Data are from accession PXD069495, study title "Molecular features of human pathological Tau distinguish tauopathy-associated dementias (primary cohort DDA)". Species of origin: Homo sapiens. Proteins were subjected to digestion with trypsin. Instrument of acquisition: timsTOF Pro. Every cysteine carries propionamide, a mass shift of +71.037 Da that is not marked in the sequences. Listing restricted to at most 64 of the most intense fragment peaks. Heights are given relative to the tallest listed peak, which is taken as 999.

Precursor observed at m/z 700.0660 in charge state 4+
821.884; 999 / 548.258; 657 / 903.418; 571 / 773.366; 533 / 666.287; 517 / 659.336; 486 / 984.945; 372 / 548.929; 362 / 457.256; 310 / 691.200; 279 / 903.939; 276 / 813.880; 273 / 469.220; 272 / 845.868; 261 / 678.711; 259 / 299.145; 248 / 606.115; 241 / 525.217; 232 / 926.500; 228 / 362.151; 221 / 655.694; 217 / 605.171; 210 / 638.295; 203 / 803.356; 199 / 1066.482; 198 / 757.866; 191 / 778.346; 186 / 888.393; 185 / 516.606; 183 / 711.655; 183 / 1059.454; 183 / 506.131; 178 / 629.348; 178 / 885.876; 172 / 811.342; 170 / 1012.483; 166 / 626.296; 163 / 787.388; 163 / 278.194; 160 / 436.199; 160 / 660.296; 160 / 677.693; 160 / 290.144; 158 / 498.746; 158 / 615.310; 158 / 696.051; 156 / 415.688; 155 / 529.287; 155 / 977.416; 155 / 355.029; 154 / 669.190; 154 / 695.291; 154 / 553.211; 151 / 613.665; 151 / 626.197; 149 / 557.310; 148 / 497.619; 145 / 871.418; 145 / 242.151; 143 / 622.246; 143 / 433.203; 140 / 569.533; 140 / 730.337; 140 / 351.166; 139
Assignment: YSAGCIYYYPSFHYTHNPSQAEK (90%)
Mods: only the fixed ones
Chemical formula: C129H173N31O38S
Backbone bonds with an ion: 7 of 22
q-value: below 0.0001
Protein match: Protein transport protein Sec24B (SEC24B, O95487)
Species: Homo sapiens
Precursor neutral mass: 2796.235 Da
Stretches of unproven order: Y1-C5, P10-H16, P18-K23
Labelled peaks: 469.220 [internal-PSFH] | 548.258 [y_14³⁺] | 553.211 [b_5] | 638.295 [a_6] | 659.336 [y_6] | 666.287 [b_6] | 773.366 [y_7] | 803.356 [b_13-H2O²⁺] | 811.342 [b_7-H2O] | 821.884 [y_14²⁺] | 903.418 [y_15²⁺] | 984.945 [y_16²⁺] | 1066.482 [y_17²⁺]